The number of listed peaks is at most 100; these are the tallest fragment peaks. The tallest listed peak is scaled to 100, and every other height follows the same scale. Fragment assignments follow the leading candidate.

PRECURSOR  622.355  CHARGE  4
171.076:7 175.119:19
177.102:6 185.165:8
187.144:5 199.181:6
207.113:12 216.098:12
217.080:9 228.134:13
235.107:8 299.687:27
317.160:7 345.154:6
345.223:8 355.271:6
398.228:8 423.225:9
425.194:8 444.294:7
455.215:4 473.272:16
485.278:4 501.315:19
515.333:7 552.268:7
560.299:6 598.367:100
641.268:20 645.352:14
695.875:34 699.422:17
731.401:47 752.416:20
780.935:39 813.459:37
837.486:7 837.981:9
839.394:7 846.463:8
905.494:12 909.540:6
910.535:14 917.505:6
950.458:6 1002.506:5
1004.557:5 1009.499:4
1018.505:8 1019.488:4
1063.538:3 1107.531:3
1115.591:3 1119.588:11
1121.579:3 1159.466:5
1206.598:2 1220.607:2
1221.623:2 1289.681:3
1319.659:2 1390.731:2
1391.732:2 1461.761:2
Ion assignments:
y1: 175.12
y3: 345.22
y4: 444.29
y5: 501.32
y6: 598.37
y6 2+: 299.69
y7: 699.42
y8: 813.46
b3: 355.27
b8: 910.54
b13 2+: 731.40
b14 2+: 780.94
b15 2+: 837.49
y8-H2O 2+: 398.23
int(IN): 228.13
int(PPID): 423.23
int(PIDE): 455.22
int(PPIDE): 552.27
b15 2+ isotope: 837.98
Call: KLLSKEPNPPIDEVINTPGVVAR
Posterior probability: 0.99
Molecular formula: C111H188N30O34; Explained intensity: 55%; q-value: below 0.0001; Protein match: Importin subunit alpha-5 (Kpna1, Q60960)
Likely co-fragmented peptide: AGSFITGIDVTSKEAIEK/3 at m/z 622.67, with b3 216.10, y8 905.49, y9 1004.56, y10 1119.59

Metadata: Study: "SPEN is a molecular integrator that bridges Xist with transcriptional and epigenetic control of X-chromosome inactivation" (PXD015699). This one is from Mus musculus. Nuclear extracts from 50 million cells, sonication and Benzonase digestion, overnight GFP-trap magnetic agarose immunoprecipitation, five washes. Sample conditions: material: nuclear extract; extract: GFP-trap immunoprecipitate. The protein sample was treated with trypsin for digestion. Precursors were fragmented using HCD; instrument: Q Exactive HF-X.